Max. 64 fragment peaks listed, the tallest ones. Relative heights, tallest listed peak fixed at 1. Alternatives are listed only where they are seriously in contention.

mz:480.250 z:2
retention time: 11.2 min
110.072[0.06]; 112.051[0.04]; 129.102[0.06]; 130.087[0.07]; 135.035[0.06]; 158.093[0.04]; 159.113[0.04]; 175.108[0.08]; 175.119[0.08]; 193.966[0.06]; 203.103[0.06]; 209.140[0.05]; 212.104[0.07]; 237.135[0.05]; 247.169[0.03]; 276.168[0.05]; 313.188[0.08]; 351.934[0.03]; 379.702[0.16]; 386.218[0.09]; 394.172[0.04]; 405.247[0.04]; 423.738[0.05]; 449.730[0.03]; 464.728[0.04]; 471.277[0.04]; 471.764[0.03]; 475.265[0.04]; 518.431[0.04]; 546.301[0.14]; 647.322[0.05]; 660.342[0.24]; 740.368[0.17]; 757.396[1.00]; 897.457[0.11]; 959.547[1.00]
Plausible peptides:
#1 TTPNAQATR [high, 99%]
Modifications: none | Formula: C38H66N14O15 | Share of listed intensity explained: 46% | Bond coverage: 6 of 8 | From protein: Complement decay-accelerating factor (CD55, P08174) | Location: 321-329 | Neutral mass: 958.485 Da | Order not shown by the fragments: Q6-A7
Ions assigned: y1-NH3 at 158.09, a2 at 175.11, y1 at 175.12, b2 at 203.10, int(PN) at 212.10, y2 at 276.17, y4 at 475.27, y5 at 546.30, y6 at 660.34, y7-NH3 at 740.37, y7 at 757.40

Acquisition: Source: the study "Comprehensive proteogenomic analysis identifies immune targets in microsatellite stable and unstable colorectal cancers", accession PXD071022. The sample is from Homo sapiens. Recorded for this sample: material: primary tumor tissue (colon); clinical group: colorectal adenocarcinoma; extract: HLA class I peptides (W6/32 immunoprecipitation). Sample preparation did not include digestion with a protease. Mass spectrometer used: Orbitrap Ascend.